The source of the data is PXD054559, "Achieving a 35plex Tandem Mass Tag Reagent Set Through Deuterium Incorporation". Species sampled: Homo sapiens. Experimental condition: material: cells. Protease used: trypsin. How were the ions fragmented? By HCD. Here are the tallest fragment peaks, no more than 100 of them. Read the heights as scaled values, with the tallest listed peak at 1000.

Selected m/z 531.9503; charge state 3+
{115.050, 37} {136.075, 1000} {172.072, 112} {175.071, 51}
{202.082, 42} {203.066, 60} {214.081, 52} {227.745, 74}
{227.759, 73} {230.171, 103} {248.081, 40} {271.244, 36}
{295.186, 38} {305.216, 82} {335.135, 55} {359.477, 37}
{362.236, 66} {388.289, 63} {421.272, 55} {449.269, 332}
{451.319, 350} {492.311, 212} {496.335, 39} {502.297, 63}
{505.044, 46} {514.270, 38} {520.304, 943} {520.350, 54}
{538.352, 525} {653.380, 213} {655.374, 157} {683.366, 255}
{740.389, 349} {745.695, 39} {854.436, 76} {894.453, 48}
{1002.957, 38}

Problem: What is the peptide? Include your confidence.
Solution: [+304.2071]-GSAYGNSDSK[+304.2071]
Conf.: secure

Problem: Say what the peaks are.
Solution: imm. Y (136.075) | b3 (520.304) | y2 (538.352) | y1 (451.319) | b5 (740.389) | b2 (449.269) | b4 (683.366) | y3 (653.380) | a3 (492.311) | a4 (655.374) | internal GN (172.072) | whole tag (305.216) | b6 (854.436) | b1 (362.236) | b3-H2O (502.297) | internal SD (203.066) | internal YGN (335.135) | a2 (421.272) | internal SD-CO (175.071) | y6-NH3 (894.453) | internal NS (202.082)

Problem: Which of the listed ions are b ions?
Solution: b1, b2, b3, b4, b5 and b6.

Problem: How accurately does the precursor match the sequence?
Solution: The error is 0.0 ppm relative to the theoretical m/z of 531.9503.

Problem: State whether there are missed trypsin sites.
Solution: None were missed.

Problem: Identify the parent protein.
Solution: 1-acyl-sn-glycerol-3-phosphate acyltransferase delta (AGPAT4, Q9NRZ5), residues 364 to 373.